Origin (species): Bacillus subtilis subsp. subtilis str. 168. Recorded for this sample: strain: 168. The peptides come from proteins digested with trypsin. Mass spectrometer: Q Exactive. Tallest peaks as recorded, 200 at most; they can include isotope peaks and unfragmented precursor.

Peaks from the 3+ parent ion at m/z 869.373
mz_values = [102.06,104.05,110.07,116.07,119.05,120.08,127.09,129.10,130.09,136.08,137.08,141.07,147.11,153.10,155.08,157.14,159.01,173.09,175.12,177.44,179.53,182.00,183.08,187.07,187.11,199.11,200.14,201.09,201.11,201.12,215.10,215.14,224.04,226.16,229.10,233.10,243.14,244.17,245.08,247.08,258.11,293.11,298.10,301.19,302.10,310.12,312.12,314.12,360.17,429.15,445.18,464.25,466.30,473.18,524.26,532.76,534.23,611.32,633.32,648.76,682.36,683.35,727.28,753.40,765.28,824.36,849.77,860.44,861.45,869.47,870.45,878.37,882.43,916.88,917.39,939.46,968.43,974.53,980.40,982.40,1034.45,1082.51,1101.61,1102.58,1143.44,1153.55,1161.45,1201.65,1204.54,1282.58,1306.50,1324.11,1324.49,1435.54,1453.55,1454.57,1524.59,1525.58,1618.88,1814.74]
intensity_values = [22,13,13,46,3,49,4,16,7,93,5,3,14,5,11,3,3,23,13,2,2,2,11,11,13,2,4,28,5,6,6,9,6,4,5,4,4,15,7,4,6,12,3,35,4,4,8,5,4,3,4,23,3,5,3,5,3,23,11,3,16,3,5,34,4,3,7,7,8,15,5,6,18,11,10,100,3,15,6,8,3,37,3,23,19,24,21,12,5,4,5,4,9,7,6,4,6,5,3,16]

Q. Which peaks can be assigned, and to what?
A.
mz,ion
147.11,y1
244.17,y2
301.19,y3
464.25,y4
611.32,y5
682.36,y6
753.40,y7
882.43,y8
939.46,y9
1082.51,y10
1153.55,y11
1282.58,y12
201.09,b2
1161.45,b10
1324.49,b11
1453.55,b12
727.28,b12^2+
1524.59,b13
129.10,y1-H2O
130.09,y1-NH3
226.16,y2-H2O
532.76,y10-H2O^2+
183.08,b2-H2O
314.12,b3-H2O
429.15,b4-H2O
1143.44,b10-H2O
1306.50,b11-H2O
1435.54,b12-H2O
102.06,a1
173.09,a2
127.09,internal GP-CO
155.08,internal GP
187.07,internal GE
187.11,internal AE[Methyl]-CO
215.10,internal AE[Methyl]
215.14,internal EI-CO
243.14,internal EI
245.08,internal DE
247.08,internal MD
258.11,internal GEA
293.11,internal YE
310.12,internal GHD
473.18,internal GHDY
104.05,imm(M)
110.07,imm(H)
120.08,imm(F)
136.08,imm(Y)
137.08,imm(Y) M+1

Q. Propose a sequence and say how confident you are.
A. EAMDEIGHDYYEAE[Methyl]GEAAFYGPK
Probability: 90%

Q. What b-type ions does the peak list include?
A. b2, b10, b11, b12 and b13.

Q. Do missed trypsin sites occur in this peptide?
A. Zero.

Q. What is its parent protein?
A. Threonine--tRNA ligase 1 (thrS, P18255), residues 451 to 473.